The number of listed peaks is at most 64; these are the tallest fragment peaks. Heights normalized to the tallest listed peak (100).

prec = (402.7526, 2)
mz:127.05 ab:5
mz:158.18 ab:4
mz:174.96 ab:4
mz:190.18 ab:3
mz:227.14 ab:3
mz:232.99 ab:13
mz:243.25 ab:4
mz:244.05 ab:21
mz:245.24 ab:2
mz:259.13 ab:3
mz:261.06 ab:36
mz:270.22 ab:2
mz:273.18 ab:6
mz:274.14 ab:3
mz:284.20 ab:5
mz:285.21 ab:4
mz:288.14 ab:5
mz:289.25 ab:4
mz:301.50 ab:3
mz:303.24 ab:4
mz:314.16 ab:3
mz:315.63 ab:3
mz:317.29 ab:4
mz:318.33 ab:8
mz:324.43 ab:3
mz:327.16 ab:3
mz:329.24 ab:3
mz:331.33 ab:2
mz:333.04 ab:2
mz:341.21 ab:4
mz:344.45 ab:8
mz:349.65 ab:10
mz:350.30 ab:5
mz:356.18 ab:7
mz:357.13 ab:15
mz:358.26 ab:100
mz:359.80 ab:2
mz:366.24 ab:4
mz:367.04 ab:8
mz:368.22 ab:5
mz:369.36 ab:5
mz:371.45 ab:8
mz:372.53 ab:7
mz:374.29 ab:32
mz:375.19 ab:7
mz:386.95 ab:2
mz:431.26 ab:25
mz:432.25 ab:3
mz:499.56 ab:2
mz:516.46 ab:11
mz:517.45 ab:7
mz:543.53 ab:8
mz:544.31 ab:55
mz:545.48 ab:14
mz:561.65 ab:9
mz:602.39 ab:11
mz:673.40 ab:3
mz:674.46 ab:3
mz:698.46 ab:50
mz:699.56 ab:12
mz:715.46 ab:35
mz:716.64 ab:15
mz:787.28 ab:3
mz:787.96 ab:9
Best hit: FLLGLNK
Confidence: 45%
Runners-up: FLIGLNK 45%; LLFLGNK 5%
Interpreted peaks under the best match:
y5 544.31
y2 or b2 261.06
y3 or b3 374.29
y4 or b4 431.26
y2-17 or b2-17 244.05
y3-17 or b3-17 357.13
y5 iso1 545.48

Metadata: Species listed for the study: Triticum aestivum and [Pennisetum] glaucum subsp. monodii. Sample conditions: extract: total protein, SDS-PAGE pre-fractionated, in-gel tryptic digest. The digestion used trypsin. Mass spectrometer LTQ Orbitrap Elite, fragmentation CID. Expect fragment mass errors of up to 0.5 m/z.